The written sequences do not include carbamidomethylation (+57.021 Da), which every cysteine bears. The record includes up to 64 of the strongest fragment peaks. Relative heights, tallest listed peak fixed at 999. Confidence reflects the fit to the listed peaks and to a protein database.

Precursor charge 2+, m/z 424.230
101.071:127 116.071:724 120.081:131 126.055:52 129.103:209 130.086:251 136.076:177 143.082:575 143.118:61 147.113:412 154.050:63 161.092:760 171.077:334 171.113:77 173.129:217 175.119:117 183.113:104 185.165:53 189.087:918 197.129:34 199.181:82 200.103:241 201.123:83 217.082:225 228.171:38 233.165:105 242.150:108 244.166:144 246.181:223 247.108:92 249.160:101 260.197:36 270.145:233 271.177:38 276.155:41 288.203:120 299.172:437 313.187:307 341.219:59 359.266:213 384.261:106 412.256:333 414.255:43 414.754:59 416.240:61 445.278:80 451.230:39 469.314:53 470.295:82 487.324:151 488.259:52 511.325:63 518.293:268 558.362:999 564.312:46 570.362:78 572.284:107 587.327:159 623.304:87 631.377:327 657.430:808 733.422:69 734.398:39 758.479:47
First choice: SEITELR (prob. 60%)
Measured neutral mass: 846.445 Da
Annotation: 189.09 -> a2, 631.38 -> y5, 518.29 -> y4, 217.08 -> b2, 288.20 -> y2, 175.12 -> y1, 271.18 -> y2-NH3
Probable co-eluting peptide: STVAQLVK, 2+, precursor 423.26. Ions: 147.11 -> y1, 246.18 -> y2, 359.27 -> y3, 487.32 -> y4, 558.36 -> y5, 657.43 -> y6, 758.48 -> y7

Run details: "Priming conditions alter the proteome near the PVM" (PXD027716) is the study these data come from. Sample species: Mus musculus. Experimental condition: strain: T. gondii ME49 expressing GFP and luciferase; material: bone marrow-derived dendritic cells; treatment: Toxoplasma gondii infection; time: 2 h post-infection. Protein cleavage by trypsin. The instrument was Q Exactive HF, and the fragmentation method was HCD.